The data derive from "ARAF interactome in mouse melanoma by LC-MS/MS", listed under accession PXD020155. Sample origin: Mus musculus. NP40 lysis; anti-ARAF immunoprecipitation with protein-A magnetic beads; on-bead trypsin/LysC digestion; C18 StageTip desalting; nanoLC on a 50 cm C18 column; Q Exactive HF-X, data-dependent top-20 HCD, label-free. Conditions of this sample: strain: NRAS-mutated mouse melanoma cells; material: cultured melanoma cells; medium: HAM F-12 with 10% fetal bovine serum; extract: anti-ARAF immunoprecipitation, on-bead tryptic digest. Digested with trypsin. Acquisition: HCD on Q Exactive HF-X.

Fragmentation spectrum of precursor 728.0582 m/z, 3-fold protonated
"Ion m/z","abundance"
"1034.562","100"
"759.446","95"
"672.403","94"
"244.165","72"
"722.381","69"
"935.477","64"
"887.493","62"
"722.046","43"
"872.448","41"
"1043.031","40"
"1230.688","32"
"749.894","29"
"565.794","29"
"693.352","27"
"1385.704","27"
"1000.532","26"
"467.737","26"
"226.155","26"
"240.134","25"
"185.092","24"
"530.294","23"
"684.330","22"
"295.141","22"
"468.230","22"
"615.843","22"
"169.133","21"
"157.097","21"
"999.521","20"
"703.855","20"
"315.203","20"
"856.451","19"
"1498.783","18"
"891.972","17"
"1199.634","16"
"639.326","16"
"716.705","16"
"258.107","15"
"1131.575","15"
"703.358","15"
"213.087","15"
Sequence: QEEKPKPDPVFQSPSTVLR
Certainty: 0.90
Elemental formula: C97H156N26O31 | Calculated mass: 2181.1430 Da | Mass error: +4.5 ppm | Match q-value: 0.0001 | Order taken from the database: Q1-E2, E3-D8, P9-V10, P14-R19
Ions assigned: 1034.562 = y9, 759.446 = y7, 672.403 = y6, 722.381 = parent-NH3^3, 887.493 = y8, 722.046 = parent-H2O^3, 1230.688 = y11, 565.794 = b10-H2O^2, 467.737 = b8-H2O^2, 226.155 = int. KP, 185.092 = int. SP, 684.330 = int. PDPVFQ, 468.230 = b8-NH3^2, 615.843 = y11^2, 157.097 = int. SP-CO, 703.855 = b12-NH3^2, 639.326 = b11-H2O^2, 258.107 = b2, 1131.575 = b10-NH3, 703.358 = b12-H2O^2, 213.087 = int. PD